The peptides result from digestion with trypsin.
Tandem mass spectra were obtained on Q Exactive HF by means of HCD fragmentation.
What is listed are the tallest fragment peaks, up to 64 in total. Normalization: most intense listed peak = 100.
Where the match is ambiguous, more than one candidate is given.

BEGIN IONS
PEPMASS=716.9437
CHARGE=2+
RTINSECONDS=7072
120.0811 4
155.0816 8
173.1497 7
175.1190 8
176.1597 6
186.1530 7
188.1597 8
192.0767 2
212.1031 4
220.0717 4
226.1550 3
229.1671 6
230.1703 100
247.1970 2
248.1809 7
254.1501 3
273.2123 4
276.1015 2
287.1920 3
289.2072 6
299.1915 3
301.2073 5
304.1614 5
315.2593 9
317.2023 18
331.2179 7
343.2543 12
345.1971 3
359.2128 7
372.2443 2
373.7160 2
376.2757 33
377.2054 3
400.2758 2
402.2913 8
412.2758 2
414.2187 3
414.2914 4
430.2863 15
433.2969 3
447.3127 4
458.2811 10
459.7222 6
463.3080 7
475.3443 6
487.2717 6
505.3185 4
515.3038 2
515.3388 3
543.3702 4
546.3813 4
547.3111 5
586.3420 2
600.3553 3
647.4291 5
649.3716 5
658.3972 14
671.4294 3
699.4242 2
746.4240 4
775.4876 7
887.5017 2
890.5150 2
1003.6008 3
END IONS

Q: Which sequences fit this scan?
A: [+229.1629]-SIIDGATAVK[+229.1629], secure

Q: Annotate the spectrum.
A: intact tag (230.1703), a1 (289.2072), b1 (317.2023), y1 (376.2757), a2 (402.2913), b2-H2O (412.2758), b2 (430.2863), y2 (475.3443), b3 (543.3702), y3 (546.3813), y4 (647.4291), b4 (658.3972), y6 (775.4876), b7 (887.5017), y7 (890.5150), y8 (1003.6008)

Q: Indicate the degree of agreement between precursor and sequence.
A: Error +1.8 ppm vs. calculated m/z 716.9424.

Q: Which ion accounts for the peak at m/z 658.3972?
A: It is b4 at m/z 658.3972: the first 4 residues (SIID), charge 1+.

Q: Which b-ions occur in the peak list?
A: b1, b2, b3, b4 and b7.